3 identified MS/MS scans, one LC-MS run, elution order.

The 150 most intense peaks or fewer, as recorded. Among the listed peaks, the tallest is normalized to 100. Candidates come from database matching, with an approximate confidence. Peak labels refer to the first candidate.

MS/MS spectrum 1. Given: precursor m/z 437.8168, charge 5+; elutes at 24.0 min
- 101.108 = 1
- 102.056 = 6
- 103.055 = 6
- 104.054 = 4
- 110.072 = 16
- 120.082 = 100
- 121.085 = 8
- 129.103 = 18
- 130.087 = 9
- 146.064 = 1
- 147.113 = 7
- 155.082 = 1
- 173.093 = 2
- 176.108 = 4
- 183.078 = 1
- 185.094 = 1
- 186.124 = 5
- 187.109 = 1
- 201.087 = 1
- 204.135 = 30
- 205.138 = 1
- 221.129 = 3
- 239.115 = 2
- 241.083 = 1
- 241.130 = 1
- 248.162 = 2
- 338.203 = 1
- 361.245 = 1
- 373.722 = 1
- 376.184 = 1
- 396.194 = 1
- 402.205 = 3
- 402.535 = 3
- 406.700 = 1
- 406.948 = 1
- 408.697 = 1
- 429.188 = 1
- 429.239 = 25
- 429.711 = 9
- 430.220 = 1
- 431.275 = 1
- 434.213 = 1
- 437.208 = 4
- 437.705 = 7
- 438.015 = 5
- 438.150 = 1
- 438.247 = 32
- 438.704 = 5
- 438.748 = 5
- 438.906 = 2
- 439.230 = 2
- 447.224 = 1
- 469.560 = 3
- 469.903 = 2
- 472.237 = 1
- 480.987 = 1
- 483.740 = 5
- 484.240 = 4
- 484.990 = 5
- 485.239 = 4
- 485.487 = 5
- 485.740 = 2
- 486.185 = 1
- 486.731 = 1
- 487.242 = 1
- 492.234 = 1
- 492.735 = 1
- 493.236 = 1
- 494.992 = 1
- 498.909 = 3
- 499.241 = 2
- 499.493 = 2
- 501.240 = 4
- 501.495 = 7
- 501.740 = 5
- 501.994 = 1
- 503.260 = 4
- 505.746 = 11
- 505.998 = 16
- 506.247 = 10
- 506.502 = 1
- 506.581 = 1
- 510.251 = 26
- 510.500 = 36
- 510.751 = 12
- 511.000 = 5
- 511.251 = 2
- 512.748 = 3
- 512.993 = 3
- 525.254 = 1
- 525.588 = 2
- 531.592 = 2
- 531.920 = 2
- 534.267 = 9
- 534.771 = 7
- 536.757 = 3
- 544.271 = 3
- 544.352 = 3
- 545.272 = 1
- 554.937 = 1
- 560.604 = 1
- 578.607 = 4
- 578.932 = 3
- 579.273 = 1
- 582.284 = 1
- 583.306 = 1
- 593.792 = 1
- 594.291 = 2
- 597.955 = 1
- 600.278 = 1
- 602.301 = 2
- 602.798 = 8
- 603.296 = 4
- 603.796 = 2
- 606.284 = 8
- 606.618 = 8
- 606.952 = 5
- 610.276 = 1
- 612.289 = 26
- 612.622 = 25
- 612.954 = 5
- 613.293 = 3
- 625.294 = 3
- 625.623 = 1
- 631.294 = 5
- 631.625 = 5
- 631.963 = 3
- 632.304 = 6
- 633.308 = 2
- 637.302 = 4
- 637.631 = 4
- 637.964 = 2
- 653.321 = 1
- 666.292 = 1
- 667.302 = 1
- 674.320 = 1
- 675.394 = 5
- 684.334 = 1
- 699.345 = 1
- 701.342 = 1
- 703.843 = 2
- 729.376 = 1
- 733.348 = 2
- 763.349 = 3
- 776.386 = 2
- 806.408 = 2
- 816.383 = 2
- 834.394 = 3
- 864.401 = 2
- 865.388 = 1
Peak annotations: 147.113 is y1+ +K; 204.135 is y2+ +G; 376.184 is y4+ +GD; 447.224 is y5+ +A; 544.271 is y6+ +P; 483.740 is y9++ +HRE; 534.267 is y10++ +T; 602.798 is y11++ +H; 402.205 is y11+++; 653.321 is y12++ +T; 703.843 is y13++ +T; 469.560 is y13+++; 531.592 is y15+++ +GE; 560.604 is y16+++ +S; 129.103 is y1-H2O+; 130.087 is y1-NH3+; 186.124 is y2-H2O+; 187.109 is y2-NH3+; 406.700 is y8-NH3++; 525.254 is y10-H2O++; 593.792 is y11-H2O++; 594.291 is y11-NH3++; 221.129 is a2+; 434.213 is precursor-H2O^5; 101.108 is K immonium; 102.056 is E immonium; 110.072 is H immonium; 120.082 is F immonium; 121.085 is F immonium 13C; 205.138 is y2+ 13C; 484.240 is y9++ 13C; 534.771 is y10++ 13C; 545.272 is y6+ 13C; 603.296 is y11++ 13C; 603.796 is y11++ 13C2
Peptide: FTRTSGETTHTHREPAGDGK 0.99
Mods: none
Source protein: Proliferation marker protein Ki-67 (MKI67, P46013)
Order not shown by the fragments: F1-T4, G6-E7, H12-E14, G17-D18

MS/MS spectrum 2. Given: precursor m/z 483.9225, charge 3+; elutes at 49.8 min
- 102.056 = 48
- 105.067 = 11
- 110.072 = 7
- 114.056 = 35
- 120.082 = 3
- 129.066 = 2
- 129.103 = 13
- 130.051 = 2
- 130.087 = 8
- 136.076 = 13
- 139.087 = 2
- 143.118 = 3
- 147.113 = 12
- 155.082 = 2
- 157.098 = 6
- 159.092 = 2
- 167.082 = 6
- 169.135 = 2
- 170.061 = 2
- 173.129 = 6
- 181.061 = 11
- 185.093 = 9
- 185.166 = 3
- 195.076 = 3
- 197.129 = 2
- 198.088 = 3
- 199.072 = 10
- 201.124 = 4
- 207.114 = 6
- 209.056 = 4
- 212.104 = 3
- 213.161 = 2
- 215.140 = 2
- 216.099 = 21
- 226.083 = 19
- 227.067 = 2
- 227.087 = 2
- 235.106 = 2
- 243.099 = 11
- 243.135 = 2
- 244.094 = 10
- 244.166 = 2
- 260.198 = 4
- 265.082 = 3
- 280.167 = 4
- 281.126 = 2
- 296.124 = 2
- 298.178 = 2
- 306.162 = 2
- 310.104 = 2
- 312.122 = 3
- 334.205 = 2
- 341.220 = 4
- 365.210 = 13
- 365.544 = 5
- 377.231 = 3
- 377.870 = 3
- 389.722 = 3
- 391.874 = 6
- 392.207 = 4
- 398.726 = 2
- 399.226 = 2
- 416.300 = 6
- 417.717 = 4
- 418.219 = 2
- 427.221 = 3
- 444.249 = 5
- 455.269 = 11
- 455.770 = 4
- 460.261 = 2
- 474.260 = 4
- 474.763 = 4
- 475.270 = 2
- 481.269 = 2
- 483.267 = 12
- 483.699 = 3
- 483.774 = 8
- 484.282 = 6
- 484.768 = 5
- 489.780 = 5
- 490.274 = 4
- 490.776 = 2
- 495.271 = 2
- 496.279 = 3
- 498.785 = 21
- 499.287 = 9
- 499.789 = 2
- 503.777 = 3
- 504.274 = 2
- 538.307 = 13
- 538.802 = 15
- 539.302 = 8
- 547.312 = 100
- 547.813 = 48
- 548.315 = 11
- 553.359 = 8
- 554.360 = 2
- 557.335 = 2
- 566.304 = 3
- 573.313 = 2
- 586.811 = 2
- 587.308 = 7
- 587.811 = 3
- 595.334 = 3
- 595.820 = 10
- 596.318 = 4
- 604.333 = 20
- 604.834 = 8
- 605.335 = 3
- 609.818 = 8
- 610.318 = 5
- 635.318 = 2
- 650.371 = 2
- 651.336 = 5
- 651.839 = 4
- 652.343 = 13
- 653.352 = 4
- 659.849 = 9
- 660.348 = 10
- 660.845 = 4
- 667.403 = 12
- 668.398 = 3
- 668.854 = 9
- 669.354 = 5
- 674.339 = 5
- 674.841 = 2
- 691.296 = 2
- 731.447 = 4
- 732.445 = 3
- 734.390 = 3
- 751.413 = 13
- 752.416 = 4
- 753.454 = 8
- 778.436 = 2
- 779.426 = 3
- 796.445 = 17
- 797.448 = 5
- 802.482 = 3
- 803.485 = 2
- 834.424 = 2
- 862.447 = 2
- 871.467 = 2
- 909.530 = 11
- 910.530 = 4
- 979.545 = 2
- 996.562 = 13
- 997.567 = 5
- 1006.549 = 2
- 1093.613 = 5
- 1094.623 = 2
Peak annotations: 147.113 is y1+ +K; 260.198 is y2+ +I; 416.300 is y3+ +R; 553.359 is y4+ +H; 667.403 is y5+ +N; 334.205 is y5++; 796.445 is y6+ +E; 398.726 is y6++; 909.530 is y7+ +L; 455.269 is y7++; 996.562 is y8+ +S; 498.785 is y8++; 1093.613 is y9+ +P; 547.312 is y9++; 365.210 is y9+++; 604.333 is y10++ +N; 668.854 is y11++ +E; 114.056 is b1+ +[Acetyl]-A; 243.099 is b2+ +E; 129.103 is y1-H2O+; 130.087 is y1-NH3+; 650.371 is y5-NH3+; 778.436 is y6-H2O+; 779.426 is y6-NH3+; 389.722 is y6-H2O++; 979.545 is y8-NH3+; 489.780 is y8-H2O++; 490.274 is y8-NH3++; 538.307 is y9-H2O++; 538.802 is y9-NH3++; 595.820 is y10-NH3++; 659.849 is y11-H2O++; 660.348 is y11-NH3++; 157.098 is int(PS-CO); 167.082 is int(PS-H2O); 173.129 is int(SL-CO); 185.093 is int(PS); 201.124 is int(SL); 212.104 is int(NP); 215.140 is int(LE-CO); 216.099 is int(EN-CO); 226.083 is int(EN-H2O); 243.135 is int(LE); 244.094 is int(EN); 280.167 is int(PSL-H2O); 298.178 is int(PSL); 427.221 is int(PSLE); 102.056 is E immonium; 110.072 is H immonium; 227.087 is int(EN-H2O) 13C; 365.544 is y9+++ 13C; 399.226 is y6++ 13C; 455.770 is y7++ 13C; 490.776 is y8-NH3++ 13C; 499.287 is y8++ 13C; 499.789 is y8++ 13C2; 539.302 is y9-NH3++ 13C; 547.813 is y9++ 13C; 548.315 is y9++ 13C2; 554.360 is y4+ 13C; 596.318 is y10-NH3++ 13C; 604.834 is y10++ 13C; 605.335 is y10++ 13C2; 660.845 is y11-NH3++ 13C; 669.354 is y11++ 13C; 797.448 is y6+ 13C; 910.530 is y7+ 13C; 997.567 is y8+ 13C; 1094.623 is y9+ 13C
Peptide: [Acetyl]-AENPSLENHRIK 0.99
Mods: acetylation on the N-terminus
Source protein: Importin subunit alpha-4 (KPNA3, O00505)
Order not shown by the fragments: none

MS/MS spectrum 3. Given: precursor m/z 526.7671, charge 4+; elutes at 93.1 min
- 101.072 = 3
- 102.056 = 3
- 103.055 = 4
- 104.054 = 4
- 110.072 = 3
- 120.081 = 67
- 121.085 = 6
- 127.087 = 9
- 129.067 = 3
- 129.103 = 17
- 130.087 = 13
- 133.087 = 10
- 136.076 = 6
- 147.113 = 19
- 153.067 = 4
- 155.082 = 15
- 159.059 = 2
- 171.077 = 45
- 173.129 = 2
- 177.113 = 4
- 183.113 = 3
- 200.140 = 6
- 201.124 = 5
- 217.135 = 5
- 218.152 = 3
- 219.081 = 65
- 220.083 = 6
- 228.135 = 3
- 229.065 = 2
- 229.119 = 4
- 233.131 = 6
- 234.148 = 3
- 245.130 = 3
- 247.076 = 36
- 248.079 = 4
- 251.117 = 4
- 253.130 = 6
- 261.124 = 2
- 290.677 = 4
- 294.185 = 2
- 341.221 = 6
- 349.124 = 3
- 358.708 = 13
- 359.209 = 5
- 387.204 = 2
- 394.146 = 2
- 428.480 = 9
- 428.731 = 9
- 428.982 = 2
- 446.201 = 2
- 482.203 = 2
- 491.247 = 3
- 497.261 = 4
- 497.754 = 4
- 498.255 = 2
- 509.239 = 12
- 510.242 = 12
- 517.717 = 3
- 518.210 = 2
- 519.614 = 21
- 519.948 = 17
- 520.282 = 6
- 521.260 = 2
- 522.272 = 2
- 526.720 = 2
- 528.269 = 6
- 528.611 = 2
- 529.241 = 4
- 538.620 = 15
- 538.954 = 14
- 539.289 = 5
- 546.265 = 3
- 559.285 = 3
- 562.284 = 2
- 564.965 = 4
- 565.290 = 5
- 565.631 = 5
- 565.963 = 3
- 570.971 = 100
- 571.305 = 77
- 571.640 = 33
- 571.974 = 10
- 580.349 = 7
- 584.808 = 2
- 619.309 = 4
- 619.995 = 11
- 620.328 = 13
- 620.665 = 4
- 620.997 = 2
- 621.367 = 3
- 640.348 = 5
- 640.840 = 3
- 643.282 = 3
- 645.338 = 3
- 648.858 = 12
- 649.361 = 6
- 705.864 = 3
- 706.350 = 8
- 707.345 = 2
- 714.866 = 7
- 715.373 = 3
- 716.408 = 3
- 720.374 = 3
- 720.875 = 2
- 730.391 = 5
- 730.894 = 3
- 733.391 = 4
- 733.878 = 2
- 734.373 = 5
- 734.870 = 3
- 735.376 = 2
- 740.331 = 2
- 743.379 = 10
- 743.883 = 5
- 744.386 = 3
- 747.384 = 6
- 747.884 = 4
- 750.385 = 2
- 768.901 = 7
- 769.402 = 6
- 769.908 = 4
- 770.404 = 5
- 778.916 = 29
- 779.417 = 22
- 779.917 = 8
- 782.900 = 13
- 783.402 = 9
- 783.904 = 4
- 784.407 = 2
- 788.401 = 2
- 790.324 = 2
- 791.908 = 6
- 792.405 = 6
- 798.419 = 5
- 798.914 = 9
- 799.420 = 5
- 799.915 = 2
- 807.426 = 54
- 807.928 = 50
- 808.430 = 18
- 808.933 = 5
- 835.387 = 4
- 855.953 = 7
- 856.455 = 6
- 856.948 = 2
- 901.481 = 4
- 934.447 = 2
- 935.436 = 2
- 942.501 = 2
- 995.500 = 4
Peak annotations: 147.113 is y1+ +K; 218.152 is y2+ +A; 294.185 is y6++; 716.408 is y7+ +E; 358.708 is y7++; 942.501 is y9+ +PE; 648.858 is y12++ +PRT; 730.391 is y13++ +Y; 778.916 is y14++ +P; 519.614 is y14+++; 807.426 is y15++ +G; 538.620 is y15+++; 855.953 is y16++ +P; 570.971 is y16+++; 428.480 is y16++++; 619.995 is y17+++ +F; 247.076 is b2+ +DM; 394.146 is b3+ +F; 129.103 is y1-H2O+; 130.087 is y1-NH3+; 200.140 is y2-H2O+; 201.124 is y2-NH3+; 640.348 is y12-NH3++; 798.419 is y15-H2O++; 798.914 is y15-NH3++; 229.065 is b2-H2O+; 790.324 is b7-H2O+; 935.436 is b17-NH3++; 219.081 is a2+; 127.087 is int(PG-CO); 155.082 is int(PG); 217.135 is int(FP-CO); 233.131 is int(PY-CO); 245.130 is int(FP); 261.124 is int(PY); 102.056 is E immonium; 104.054 is M immonium; 120.081 is F immonium; 136.076 is Y immonium; 121.085 is F immonium 13C; 220.083 is a2+ 13C; 248.079 is b2+ 13C; 359.209 is y7++ 13C; 428.731 is y16++++ 13C; 428.982 is y16++++ 13C2; 519.948 is y14+++ 13C; 520.282 is y14+++ 13C2; 538.954 is y15+++ 13C; 539.289 is y15+++ 13C2; 571.305 is y16+++ 13C; 571.640 is y16+++ 13C2; 571.974 is y16+++ 13C3; 620.328 is y17+++ 13C; 620.665 is y17+++ 13C2; 620.997 is y17+++ 13C3; 649.361 is y12++ 13C; 730.894 is y13++ 13C; 779.417 is y14++ 13C; 779.917 is y14++ 13C2; 799.420 is y15-NH3++ 13C; 799.915 is y15-NH3++ 13C2; 807.928 is y15++ 13C; 808.430 is y15++ 13C2; 808.933 is y15++ 13C3; 856.455 is y16++ 13C
Peptide: DMFPGPYPRTPEERAAAAK 0.99
Mods: none
Source protein: NADH dehydrogenase [ubiquinone] 1 beta subcomplex subunit 8, mitochondrial (NDUFB8, O95169)
Order not shown by the fragments: D1-M2, P8-T10, P11-E12, R14-A17

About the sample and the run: The sample was sourced from Homo sapiens. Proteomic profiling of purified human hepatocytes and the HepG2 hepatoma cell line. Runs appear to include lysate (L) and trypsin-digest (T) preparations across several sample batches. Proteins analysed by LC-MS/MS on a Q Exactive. Experimental condition: method: Q Exactive, LC-MS/MS. The peptides come from proteins digested with trypsin. Ions fragmented via HCD.